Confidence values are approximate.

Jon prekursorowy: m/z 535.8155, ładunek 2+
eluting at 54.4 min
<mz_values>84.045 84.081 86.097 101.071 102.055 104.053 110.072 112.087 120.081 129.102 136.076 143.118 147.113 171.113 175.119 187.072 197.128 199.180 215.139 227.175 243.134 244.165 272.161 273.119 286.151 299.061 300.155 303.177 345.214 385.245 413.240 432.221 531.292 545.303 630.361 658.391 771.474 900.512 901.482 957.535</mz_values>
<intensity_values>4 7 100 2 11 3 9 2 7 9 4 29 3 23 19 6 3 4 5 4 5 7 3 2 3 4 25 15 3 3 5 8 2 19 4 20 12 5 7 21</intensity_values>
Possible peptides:
* IGELLLEQR | very strong
Molecular formula: C47H83N13O15
Precursor error: +3.1 ppm
Share of listed intensity explained: 83%
Bonds covered: 8 of 8
Source protein: General secretion protein E N-terminal domain protein (MXAN_6863, Q1CX93)
Residues: 6-14
Protein's organism: Myxococcus xanthus
Peaks accounted for: immonium E-H2O at 84.045, immonium L/I at 86.097, immonium Q at 101.071, immonium E at 102.055, immonium R-NH3 at 112.087, a2 at 143.118, b2 at 171.113, y1 at 175.119, int GE at 187.072, int LL-CO at 199.180, int EL-CO at 215.139, int LL at 227.175, int EL at 243.134, a3 at 272.161, y2-NH3 at 286.151, b3 at 300.155, y2 at 303.177, a4 at 385.245, b4 at 413.240, y3 at 432.221, y4 at 545.303, y5 at 658.391, y6 at 771.474, y7 at 900.512, y8 at 957.535

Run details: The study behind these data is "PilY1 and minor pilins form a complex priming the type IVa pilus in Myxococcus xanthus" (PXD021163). Organism of origin: Myxococcus xanthus DK 1622. The sample: strain: DK1622 derivative. The protein sample was treated with trypsin for digestion. Note that the instrument was Q Exactive.